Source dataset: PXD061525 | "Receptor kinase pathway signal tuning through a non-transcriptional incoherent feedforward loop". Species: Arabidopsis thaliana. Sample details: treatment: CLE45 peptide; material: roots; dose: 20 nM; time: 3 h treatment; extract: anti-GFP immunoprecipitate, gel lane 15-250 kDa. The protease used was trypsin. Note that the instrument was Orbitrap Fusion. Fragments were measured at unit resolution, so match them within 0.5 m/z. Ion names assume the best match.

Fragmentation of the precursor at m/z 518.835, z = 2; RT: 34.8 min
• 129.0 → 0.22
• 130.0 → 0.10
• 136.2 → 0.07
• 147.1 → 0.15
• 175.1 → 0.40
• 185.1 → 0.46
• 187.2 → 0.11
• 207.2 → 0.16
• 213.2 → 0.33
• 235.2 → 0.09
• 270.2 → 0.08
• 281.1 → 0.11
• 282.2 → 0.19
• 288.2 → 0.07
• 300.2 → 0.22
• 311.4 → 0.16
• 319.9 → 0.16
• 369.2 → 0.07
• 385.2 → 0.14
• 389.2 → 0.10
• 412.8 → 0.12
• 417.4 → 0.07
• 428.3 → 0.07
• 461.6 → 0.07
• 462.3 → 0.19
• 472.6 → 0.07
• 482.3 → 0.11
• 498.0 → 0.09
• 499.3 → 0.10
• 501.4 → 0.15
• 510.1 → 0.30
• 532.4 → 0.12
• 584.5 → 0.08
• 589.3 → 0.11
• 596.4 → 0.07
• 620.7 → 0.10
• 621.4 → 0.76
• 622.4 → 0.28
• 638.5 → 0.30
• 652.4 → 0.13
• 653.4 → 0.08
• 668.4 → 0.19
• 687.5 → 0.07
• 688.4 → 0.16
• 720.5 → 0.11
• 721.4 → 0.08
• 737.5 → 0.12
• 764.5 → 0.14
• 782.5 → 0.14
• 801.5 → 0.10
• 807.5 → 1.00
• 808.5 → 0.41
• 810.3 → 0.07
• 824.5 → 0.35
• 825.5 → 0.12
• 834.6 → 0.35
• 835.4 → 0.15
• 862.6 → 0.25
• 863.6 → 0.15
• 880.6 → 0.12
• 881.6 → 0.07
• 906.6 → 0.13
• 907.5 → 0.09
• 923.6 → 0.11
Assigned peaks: 175.1 -> y1, 288.2 -> y2, 385.2 -> y3, 638.5 -> y5, 319.9 -> y5^2, 737.5 -> y6, 369.2 -> y6^2, 824.5 -> y7, 412.8 -> y7^2, 923.6 -> y8, 462.3 -> y8^2, 213.2 -> b2, 300.2 -> b3, 652.4 -> b6, 862.6 -> b8, 270.2 -> y2-H2O, 621.4 -> y5-NH3, 720.5 -> y6-NH3, 807.5 -> y7-NH3, 282.2 -> b3-H2O, 185.1 -> a2, 510.1 -> parent-H2O^2, 622.4 -> y5-NH3 M+1, 808.5 -> y7-NH3 M+1, 825.5 -> y7 M+1, 863.6 -> b8 M+1
Hits:
1. LVSVPRPIR, 99%
Modifications: none
Formula: C47H85N15O11
Monoisotopic mass: 1035.6553 Da
Intensity explained: 61%
Bonds covered: 7 of 8